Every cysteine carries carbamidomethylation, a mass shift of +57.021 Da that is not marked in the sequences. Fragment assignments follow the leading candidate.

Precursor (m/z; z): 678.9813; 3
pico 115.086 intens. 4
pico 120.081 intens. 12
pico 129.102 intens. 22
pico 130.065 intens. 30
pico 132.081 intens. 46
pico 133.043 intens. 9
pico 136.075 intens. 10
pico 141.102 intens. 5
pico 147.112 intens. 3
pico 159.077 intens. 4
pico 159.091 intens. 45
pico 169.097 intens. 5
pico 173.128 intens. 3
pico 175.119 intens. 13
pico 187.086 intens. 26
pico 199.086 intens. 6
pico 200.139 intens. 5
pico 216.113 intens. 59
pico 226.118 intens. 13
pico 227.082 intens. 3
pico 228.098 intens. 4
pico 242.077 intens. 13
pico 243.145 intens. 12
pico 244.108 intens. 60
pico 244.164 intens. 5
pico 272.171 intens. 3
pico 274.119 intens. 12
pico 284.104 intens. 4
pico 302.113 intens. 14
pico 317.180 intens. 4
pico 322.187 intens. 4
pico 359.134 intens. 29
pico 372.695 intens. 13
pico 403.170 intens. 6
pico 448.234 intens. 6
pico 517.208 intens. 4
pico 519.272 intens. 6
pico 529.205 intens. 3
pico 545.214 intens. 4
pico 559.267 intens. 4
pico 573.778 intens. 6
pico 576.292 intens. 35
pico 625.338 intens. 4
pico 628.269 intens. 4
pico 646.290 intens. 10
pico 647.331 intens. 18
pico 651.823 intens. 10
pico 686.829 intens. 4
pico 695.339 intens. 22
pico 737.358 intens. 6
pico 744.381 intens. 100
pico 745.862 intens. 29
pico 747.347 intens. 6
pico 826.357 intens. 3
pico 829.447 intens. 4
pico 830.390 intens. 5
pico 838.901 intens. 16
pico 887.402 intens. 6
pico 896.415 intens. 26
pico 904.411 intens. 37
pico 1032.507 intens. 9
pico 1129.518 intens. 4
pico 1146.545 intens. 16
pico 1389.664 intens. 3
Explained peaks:
y1 +R: 175.12
y3 +LC: 448.23
y4 +A: 519.27
y5 +G: 576.29
y6 +A: 647.33
y7 +P: 744.38
y7(2+): 372.70
y8 +C: 904.41
y9 +K: 1032.51
y10 +N: 1146.55
y10(2+): 573.78
y12(2+) +GV: 651.82
y13 +S: 1389.66
y13(2+): 695.34
y14(2+) +T: 745.86
y15(2+) +W: 838.90
y16(2+) +D: 896.42
b2 +GW: 244.11
b3 +D: 359.13
b4 +W: 545.21
y5-17: 559.27
y10-17: 1129.52
y13-17(2+): 686.83
y15-17(2+): 830.39
a2: 216.11
internal PA-28: 141.10
internal PA: 169.10
internal PAG: 226.12
internal NK: 243.15
internal LC: 274.12
internal WD: 302.11
immonium C(cam): 133.04
immonium W: 159.09
Peptide matches:
  GWDWTSGVNKCPAGALCR - very strong
Formula: C87H131N27O26S2 | Cleavages seen: 14 of 17 | Source protein: Folate receptor beta (FOLR2, P14207) | Protein's organism: Homo sapiens

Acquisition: The biological material was derived from Homo sapiens. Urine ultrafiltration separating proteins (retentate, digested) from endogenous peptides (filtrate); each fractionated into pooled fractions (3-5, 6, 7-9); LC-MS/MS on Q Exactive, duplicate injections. Experimental condition: material: urine; clinical group: healthy; extract: protein fraction (ultrafiltration retentate, digested); fraction: fraction 6; method: LC-MS/MS, Q Exactive. Spectra were acquired by HCD fragmentation.